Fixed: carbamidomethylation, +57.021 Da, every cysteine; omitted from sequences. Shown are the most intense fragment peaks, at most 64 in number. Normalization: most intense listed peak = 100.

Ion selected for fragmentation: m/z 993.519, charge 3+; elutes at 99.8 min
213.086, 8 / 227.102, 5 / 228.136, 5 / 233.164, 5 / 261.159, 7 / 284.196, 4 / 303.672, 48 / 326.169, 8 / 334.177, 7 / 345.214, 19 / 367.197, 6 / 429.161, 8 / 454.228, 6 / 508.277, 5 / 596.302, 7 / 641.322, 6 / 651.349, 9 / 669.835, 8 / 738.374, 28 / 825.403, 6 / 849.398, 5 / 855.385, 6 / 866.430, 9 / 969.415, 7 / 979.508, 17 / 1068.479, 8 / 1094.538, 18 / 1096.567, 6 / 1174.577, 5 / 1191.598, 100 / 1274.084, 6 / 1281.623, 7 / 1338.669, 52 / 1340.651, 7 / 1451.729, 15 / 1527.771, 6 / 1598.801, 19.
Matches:
1. IKAPESDVAGQANVFIFPDLQSGNIGYK, highly likely, 90%
Formula: C135H208N34O42
Calculated mass: 2977.5185 Da
Matched intensity: 74%
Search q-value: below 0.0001
Source protein: Phosphate acetyltransferase (pta, A0AAX1K515)
Location: 254-281
Species: Streptococcus mutans
Peak labels:
internal PD: 213.086
internal PE: 227.102
b5-H2O++: 261.159
y6++: 326.169
internal IGY: 334.177
y3: 367.197
internal PESD: 429.161
internal PDLQ: 454.228
y11++: 596.302
b13++: 641.322
y6: 651.349
y12++: 669.835
y7: 738.374
y8-NH3: 849.398
y8: 866.430
y9: 979.508
y10: 1094.538
b11: 1096.567
y11-NH3: 1174.577
y11: 1191.598
b13: 1281.623
y12: 1338.669
y13: 1451.729
b15: 1527.771
y14: 1598.801

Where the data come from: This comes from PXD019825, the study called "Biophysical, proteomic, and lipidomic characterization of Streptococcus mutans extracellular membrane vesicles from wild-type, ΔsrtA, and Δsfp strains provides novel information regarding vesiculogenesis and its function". The material is from Streptococcus mutans serotype C. Sample details: material: cytoplasmic membrane; medium: Terleckyj defined medium; genotype: wild type. Enzyme used for proteolysis: trypsin. Data were collected on Q Exactive HF.